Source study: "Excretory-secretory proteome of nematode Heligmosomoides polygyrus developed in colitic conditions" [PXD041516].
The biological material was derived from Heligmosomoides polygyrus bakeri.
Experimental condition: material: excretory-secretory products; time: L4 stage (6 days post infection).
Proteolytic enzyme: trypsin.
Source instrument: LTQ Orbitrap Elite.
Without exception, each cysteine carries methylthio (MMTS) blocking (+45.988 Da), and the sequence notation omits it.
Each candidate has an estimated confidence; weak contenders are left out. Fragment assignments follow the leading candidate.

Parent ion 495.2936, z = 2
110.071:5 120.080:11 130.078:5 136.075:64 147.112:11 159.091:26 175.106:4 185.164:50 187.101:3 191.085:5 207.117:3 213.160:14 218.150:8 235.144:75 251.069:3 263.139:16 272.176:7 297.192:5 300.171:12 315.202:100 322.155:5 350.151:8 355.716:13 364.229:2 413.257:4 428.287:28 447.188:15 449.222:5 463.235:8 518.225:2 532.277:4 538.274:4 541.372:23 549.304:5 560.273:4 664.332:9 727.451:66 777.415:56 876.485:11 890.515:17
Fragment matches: 147.112 is y1 +K | 218.150 is y2 +A | 315.202 is y3 +P | 428.287 is y4 +L | 541.372 is y5 +L | 727.451 is y6 +W | 364.229 is y6++ | 890.515 is y7 +Y | 263.139 is b2 +VY | 449.222 is b3 +W | 297.192 is y3-H2O | 355.716 is y6-NH3++ | 235.144 is a2 | 272.176 is int(WL-CO) | 300.171 is int(WL) | 322.155 is int(YW-CO) | 350.151 is int(YW) | 413.257 is int(WLL) | 463.235 is int(YWL) | 136.075 is immonium Y | 159.091 is immonium W
Sequences that fit:
- VYWLLPAK [very high, 99%]
Formula: C51H76N10O10
Precursor error: -2.0 ppm
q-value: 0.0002
Measured neutral mass: 988.573 Da
Residues the ladder does not order: none